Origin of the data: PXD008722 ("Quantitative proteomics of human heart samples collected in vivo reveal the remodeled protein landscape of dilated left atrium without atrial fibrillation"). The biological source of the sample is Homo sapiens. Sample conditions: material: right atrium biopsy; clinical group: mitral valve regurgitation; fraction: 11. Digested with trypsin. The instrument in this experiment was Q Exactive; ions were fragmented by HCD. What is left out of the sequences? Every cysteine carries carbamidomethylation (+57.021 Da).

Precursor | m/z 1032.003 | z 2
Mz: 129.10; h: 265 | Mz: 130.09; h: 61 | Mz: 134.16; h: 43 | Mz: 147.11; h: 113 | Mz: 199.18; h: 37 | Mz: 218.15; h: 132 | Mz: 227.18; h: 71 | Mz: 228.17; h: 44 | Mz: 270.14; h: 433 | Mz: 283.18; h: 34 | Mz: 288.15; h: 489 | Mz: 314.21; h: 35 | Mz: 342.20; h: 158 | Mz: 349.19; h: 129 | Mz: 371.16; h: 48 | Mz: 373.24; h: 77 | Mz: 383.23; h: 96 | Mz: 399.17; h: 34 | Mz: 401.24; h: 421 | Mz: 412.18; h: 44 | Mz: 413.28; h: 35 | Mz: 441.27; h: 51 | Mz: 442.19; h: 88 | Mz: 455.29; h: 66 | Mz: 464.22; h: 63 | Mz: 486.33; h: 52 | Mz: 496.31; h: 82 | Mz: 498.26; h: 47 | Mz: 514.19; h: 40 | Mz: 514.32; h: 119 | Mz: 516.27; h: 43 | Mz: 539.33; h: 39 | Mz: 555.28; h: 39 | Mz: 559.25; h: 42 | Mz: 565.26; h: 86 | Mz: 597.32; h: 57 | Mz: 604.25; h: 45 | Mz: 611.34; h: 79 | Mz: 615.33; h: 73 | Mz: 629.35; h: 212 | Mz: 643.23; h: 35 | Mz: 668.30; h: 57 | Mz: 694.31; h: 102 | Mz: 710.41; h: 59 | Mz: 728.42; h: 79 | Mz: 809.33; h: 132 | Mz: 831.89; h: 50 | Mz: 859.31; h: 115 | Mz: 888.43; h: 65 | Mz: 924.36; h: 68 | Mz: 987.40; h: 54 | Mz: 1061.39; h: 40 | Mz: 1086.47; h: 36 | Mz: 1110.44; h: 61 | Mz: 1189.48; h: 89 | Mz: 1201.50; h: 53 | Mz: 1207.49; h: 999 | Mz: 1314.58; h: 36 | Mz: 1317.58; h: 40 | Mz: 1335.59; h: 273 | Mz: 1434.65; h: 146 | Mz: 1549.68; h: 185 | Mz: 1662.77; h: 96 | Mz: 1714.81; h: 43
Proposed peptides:
* SSILLDVKPWDDETDMAK, 0.99
Theoretical neutral mass: 2061.9929 Da | Share of listed intensity explained: 86% | Bonds covered: 15 of 17 | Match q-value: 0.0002 | Protein match: Elongation factor 1-beta (EEF1B2, P24534) | Protein's organism: Homo sapiens | Neutral mass: 2061.991 Da | Order taken from the database: S1-I3
Fragment assignments:
m/z 147.11: y1
m/z 218.15: y2
m/z 349.19: y3
m/z 464.22: y4
m/z 565.26: y5
m/z 694.31: y6
m/z 809.33: y7
m/z 924.36: y8
m/z 1110.44: y9
m/z 1207.49: y10
m/z 604.25: y10(2+)
m/z 1335.59: y11
m/z 668.30: y11(2+)
m/z 1434.65: y12
m/z 1549.68: y13
m/z 1662.77: y14
m/z 831.89: y14(2+)
m/z 888.43: y15(2+)
m/z 288.15: b3
m/z 401.24: b4
m/z 514.32: b5
m/z 629.35: b6
m/z 728.42: b7
m/z 1714.81: b15
m/z 129.10: y1-H2O
m/z 130.09: y1-NH3
m/z 1189.48: y10-H2O
m/z 1317.58: y11-H2O
m/z 270.14: b3-H2O
m/z 383.23: b4-H2O
m/z 496.31: b5-H2O
m/z 611.34: b6-H2O
m/z 710.41: b7-H2O
m/z 373.24: a4
m/z 486.33: a5
m/z 199.18: internal IL-CO
m/z 227.18: internal IL
m/z 228.17: internal VK
m/z 314.21: internal SIL
m/z 342.20: internal LLD
m/z 399.17: internal PWD
m/z 441.27: internal LLDV
m/z 455.29: internal ILLD
m/z 514.19: internal PWDD
m/z 643.23: internal PWDDE